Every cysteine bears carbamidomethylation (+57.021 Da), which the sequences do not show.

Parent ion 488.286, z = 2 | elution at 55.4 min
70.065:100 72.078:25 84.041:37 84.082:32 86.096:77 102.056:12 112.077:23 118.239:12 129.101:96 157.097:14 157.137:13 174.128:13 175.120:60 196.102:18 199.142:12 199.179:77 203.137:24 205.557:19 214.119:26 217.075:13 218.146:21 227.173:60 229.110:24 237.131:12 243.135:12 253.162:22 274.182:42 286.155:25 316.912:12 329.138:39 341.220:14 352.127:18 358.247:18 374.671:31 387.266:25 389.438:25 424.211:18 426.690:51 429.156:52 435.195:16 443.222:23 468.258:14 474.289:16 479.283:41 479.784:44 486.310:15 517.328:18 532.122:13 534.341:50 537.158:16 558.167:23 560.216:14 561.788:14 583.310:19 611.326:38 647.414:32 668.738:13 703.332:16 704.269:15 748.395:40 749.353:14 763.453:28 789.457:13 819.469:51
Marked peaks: {"y1": 175.120, "y2": 274.182, "y3": 387.266, "y4": 534.341, "y5": 647.414, "y7": 819.469, "b1": 157.097, "b2": 214.119, "b4-H2O": 424.211, "a1": 129.101, "prec-H2O^2": 479.283, "imm. V": 72.078, "imm. K-NH3": 84.082, "imm. L/I": 86.096, "prec-H2O^2 M+1": 479.784}
Peptide matches: {"(fo)-KGDLFLVR": "likely", "K(fo)GDLFLVR": "unlikely"}
Too few site-determining ions to place the modification firmly.

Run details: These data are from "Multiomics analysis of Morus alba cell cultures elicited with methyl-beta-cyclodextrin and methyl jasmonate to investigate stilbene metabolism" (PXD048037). Source organism: Morus alba. The sample: material: suspension culture cells; extract: total protein, phenol extraction, tryptic digest; time: 72 h. Protease: trypsin. Note that the data were acquired on 6550 iFunnel Q-TOF LC/MS with CID fragmentation.